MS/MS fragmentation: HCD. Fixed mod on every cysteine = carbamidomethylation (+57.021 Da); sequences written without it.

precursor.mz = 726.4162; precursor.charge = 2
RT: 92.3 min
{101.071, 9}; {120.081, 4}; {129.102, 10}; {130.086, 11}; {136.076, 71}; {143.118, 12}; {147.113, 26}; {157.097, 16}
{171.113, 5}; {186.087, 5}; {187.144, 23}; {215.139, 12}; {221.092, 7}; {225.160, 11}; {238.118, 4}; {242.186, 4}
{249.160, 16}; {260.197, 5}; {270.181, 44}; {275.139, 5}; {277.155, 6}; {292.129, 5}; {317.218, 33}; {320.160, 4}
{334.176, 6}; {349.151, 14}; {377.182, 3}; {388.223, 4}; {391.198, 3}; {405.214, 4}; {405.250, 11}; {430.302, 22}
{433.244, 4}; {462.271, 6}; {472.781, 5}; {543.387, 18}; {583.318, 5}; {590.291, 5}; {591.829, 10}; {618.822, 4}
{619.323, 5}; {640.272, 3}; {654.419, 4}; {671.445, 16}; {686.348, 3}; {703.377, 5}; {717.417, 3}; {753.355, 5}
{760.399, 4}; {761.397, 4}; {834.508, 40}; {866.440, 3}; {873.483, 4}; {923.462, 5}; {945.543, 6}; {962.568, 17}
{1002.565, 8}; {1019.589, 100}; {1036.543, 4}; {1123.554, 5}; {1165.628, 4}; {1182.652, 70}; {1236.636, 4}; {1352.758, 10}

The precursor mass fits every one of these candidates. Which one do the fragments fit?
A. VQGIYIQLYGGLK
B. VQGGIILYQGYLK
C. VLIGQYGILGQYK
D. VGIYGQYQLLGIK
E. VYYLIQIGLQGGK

D.

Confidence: 99%
Labelled peaks: 101.071 -> Imm-Q, 129.102 -> a2, 130.086 -> y1-17, 136.076 -> Imm-Y, 143.118 -> internal GI-28, 147.113 -> y1, 157.097 -> b2, 171.113 -> internal GI, 186.087 -> internal GQ, 221.092 -> internal YG, 242.186 -> a3, 249.160 -> internal IY-28, 260.197 -> y2, 270.181 -> b3, 277.155 -> internal IY, 292.129 -> internal QY, 317.218 -> y3, 334.176 -> internal GIY, 349.151 -> internal YGQ, 391.198 -> internal GIYG, 405.214 -> internal YQL, 405.250 -> a4, 430.302 -> y4, 433.244 -> b4, 543.387 -> y5, 583.318 -> y10-17^2, 591.829 -> y10^2, 654.419 -> y6-17, 671.445 -> y6, 717.417 -> parent-18^2, 834.508 -> y7, 945.543 -> y8-17, 962.568 -> y8, 1002.565 -> y9-17, 1019.589 -> y9, 1165.628 -> y10-17, 1182.652 -> y10, 1352.758 -> y12